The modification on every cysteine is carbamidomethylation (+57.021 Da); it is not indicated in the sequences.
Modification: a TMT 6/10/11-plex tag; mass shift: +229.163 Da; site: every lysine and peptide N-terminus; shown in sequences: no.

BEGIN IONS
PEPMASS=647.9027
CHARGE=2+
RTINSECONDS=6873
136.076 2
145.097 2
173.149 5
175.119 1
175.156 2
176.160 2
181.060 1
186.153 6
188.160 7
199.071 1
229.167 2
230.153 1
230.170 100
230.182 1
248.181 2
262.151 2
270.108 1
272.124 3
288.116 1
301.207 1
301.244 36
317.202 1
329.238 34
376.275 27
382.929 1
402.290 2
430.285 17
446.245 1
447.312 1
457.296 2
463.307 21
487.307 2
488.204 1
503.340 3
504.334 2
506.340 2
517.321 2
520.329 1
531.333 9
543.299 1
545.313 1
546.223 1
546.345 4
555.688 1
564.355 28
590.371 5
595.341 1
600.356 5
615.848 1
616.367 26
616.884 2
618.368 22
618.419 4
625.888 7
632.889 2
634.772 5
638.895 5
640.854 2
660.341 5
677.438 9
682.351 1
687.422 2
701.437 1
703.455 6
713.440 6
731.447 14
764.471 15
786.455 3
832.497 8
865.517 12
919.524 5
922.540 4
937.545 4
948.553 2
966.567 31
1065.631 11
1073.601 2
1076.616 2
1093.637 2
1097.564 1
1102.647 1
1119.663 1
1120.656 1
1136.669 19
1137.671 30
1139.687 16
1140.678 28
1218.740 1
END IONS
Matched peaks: tag ion (230.170); a1 (301.244); b1 (329.238); y1 (376.275); a2 (402.290); b2 (430.285); y2 (463.307); a3 (503.340); b3 (531.333); y3-18 (546.345); y3 (564.355); a4 (590.371); b4-18 (600.356); b4 (618.368); p-18^2 (638.895); y4 (677.438); a5 (703.455); b5-18 (713.440); b5 (731.447); y5 (764.471); b6 (832.497); y6 (865.517); b7 (919.524); y7-18 (948.553); y7 (966.567)
Assignment: VTTSITSK (prob. 99%)
Chemical formula: C51[13C]8H105N11[15N]2O18
Calculated mass: 1293.7910 Da
Matched intensity: 63%
Backbone bonds with an ion: 7 of 7
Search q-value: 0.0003
Protein: FYN-binding protein 1 (FYB1, O15117)
Position in protein: 713-720
Species: Homo sapiens
Order not fixed by the main ion series: none

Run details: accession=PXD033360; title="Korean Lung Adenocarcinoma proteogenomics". The sample was taken from Homo sapiens. The sample: material: lung tissue; clinical group: never-smoker lung adenocarcinoma without EGFR or ALK alteration; extract: tryptic peptides, high-pH reversed-phase fraction, global proteome; fraction: 15. Proteins were proteolysed with trypsin. Instrument used: Q Exactive. Fragmentation used: HCD.